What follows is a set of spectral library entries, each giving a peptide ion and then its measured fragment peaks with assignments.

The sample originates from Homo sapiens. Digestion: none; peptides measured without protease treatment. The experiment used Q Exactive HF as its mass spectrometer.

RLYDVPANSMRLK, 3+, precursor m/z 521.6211
110.071 = 3
118.087 = 2
120.066 = 2
120.081 = 6
129.102 = 12 "y1-H2O"
130.086 = 2 "y1-NH3"
132.102 = 2
136.076 = 23 "immonium Y"
141.102 = 7 "int. PA-CO"
157.133 = 2
165.055 = 9
169.097 = 3 "int. PA"
182.082 = 19
199.181 = 15
201.123 = 2
204.135 = 2
208.752 = 11
219.134 = 2
227.176 = 8
283.141 = 2 "int. PAN"
301.059 = 2
301.656 = 2
310.176 = 2
313.122 = 6
352.179 = 2
366.724 = 2
374.710 = 2 "y6 2+"
377.195 = 5
380.722 = 2
391.188 = 2
421.231 = 2
433.258 = 2 "b3"
436.219 = 2
448.253 = 2
450.244 = 6 "y8-NH3 2+"
469.713 = 2
505.254 = 3
548.284 = 100 "b4"
599.116 = 2
615.420 = 2
633.372 = 4
634.369 = 17 "y5"
645.402 = 2
647.352 = 83 "b5"
661.366 = 2
691.354 = 2
703.351 = 11
718.380 = 2
731.345 = 58
745.473 = 2
748.414 = 47 "y6"
796.433 = 9
802.424 = 5 "y7-NH3"
813.717 = 2
815.505 = 31
819.452 = 25 "y7"
824.427 = 7
834.394 = 14
860.474 = 4
862.387 = 21
899.476 = 5 "y8-NH3"
916.501 = 51 "y8"
928.583 = 9
1042.644 = 23
Reliability: confident

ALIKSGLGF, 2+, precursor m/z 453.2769
70.007 = 3
70.066 = 67
72.082 = 18
76.006 = 3
81.137 = 2
84.045 = 13
84.082 = 20 "immonium K-NH3"
86.097 = 100 "immonium L/I"
97.650 = 3
102.056 = 26
120.081 = 26 "immonium F"
129.103 = 13
132.102 = 13
133.612 = 3
136.076 = 3
139.980 = 3
152.385 = 3
157.134 = 58 "a2"
166.087 = 25 "y1"
169.134 = 4
183.150 = 19
184.074 = 5
185.129 = 19 "b2"
199.182 = 4
207.171 = 3
211.145 = 14
223.108 = 15 "y2"
258.146 = 4 "int. SGL"
340.186 = 5
350.170 = 4
370.218 = 4
397.228 = 23
400.132 = 4
468.816 = 4
508.295 = 5
538.347 = 15
566.343 = 54
573.815 = 7
608.342 = 9 "y6"
609.016 = 5
623.342 = 3
721.426 = 20 "y7"
786.695 = 6
843.819 = 5
906.538 = 44
1244.674 = 12
Reliability: fairly confident